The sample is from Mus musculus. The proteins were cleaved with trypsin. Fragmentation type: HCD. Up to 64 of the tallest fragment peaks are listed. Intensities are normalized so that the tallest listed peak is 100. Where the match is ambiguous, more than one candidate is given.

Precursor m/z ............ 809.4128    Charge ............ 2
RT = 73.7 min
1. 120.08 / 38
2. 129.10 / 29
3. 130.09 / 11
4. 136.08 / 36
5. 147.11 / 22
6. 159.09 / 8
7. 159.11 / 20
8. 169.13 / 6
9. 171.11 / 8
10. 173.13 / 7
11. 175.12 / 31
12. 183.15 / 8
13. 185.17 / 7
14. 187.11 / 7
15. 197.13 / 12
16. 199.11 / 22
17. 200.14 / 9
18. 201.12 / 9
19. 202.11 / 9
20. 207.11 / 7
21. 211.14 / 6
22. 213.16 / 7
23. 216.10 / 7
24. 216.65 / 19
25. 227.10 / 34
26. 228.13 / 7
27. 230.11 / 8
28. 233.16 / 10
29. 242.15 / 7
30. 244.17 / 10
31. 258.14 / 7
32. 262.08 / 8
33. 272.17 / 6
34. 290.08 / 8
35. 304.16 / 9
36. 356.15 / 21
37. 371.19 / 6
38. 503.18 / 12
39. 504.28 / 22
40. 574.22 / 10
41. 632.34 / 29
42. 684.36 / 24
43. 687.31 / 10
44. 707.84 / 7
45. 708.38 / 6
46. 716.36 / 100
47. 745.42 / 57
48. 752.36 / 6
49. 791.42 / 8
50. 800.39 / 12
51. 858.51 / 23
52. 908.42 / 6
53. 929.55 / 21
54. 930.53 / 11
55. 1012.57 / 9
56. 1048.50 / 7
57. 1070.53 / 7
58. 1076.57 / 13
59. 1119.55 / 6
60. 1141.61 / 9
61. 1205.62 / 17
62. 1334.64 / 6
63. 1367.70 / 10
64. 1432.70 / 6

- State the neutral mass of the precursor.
  That works out to 1616.811 Da: (m/z − 1.00728) × 2.

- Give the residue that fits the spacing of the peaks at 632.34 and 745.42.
  The residue mass of leucine or isoleucine (L/I) is 113.08, which matches the gap of 113.08.

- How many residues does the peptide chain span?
  The peptide has 14 residues.

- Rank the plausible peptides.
  SVPEEM[Oxidation]ALLQSLER, probability 99%

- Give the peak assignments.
  159.11: a2
175.12: y1
187.11: b2
304.16: y2
356.15: internal PEE
503.18: internal PEEM[Oxidation]
504.28: y4
574.22: internal PEEM[Oxidation]A
632.34: y5
684.36: y12-CH4SO^2
687.31: internal PEEM[Oxidation]AL
707.84: y12-NH3^2
716.36: y12^2
745.42: y6
858.51: y7
929.55: y8
1076.57: y9
1205.62: y10